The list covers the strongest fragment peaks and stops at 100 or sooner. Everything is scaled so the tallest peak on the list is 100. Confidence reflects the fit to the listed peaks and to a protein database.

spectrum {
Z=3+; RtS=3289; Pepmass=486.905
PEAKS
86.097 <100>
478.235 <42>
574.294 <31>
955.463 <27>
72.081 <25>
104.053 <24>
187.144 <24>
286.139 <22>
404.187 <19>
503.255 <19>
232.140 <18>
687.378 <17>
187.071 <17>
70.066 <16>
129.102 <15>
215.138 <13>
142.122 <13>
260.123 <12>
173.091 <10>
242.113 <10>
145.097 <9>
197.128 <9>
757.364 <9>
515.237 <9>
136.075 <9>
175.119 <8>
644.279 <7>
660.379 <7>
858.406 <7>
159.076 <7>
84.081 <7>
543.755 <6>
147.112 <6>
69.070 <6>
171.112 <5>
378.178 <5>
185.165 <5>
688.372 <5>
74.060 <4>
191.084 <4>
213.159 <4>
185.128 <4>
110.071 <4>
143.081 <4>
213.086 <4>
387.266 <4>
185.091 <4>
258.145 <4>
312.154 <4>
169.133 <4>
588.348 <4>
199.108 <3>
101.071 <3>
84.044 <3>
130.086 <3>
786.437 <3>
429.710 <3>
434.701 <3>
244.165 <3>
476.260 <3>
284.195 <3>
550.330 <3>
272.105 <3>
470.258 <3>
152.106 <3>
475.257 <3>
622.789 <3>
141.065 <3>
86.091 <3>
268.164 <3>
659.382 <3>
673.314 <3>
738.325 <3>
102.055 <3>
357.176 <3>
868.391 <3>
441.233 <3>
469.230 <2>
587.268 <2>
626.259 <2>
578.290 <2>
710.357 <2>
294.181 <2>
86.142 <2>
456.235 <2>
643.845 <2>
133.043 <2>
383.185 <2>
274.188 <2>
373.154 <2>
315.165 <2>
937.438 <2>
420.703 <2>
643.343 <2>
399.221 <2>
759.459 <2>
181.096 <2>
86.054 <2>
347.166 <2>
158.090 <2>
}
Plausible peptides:
1. ITASMPTIEHC[Carbamidomethyl]AK - 0.90
Modified residues: carbamidomethylation on C11
Chemical formula: C61H103N17O20S2
Theoretical neutral mass: 1457.7007 Da
Cleavages seen: 11 of 12
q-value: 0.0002
Observed mass: 1457.693 Da
Order not shown by the fragments: C11-A12
Labelled peaks: imm L/I (86.097) | y8^2+ (478.235) | y8 (955.463) | imm M (104.053) | a2 (187.144) | imm P (70.066) | y1-18 (129.102) | b2 (215.138) | int. TAS (260.123) | int. TA (173.091) | int. TAS-18 (242.113) | int. TA-28 (145.097) | b2-18 (197.128) | y6 (757.364) | y4 (515.237) | y5 (644.279) | y7 (858.406) | int. AS (159.076) | imm K-17 (84.081) | y9^2+ (543.755) | y1 (147.112) | int. PT-28 (171.112) | y3 (378.178) | y1^2+ (74.060) | imm H (110.071) | int. PT (199.108) | imm E-18 (84.044) | y1-17 (130.086) | y7^2+ (429.710) | y11^2+ (622.789) | int. AS-18 (141.065) | b3-18 (268.164) | y12^2+ (673.314) | int. PTIEHC[Carbamidomethyl] (738.325) | imm E (102.055) | int. PTIE (441.233) | y8-18^2+ (469.230) | y10^2+ (587.268) | int. PTIEH (578.290) | imm C(cam) (133.043) | y7-18^2+ (420.703) | int. PT-18 (181.096)

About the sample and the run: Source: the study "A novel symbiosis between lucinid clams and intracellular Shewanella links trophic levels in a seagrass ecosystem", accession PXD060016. Gill proteins extracted in SDT buffer and digested with trypsin by FASP; 800 ng of peptides separated on a 75 cm C18 column with a 140 min gradient; Q Exactive HF data-dependent top-15 HCD acquisition. Protease used: trypsin. The peptide ions were fragmented by HCD; the mass spectrometer was Q Exactive HF.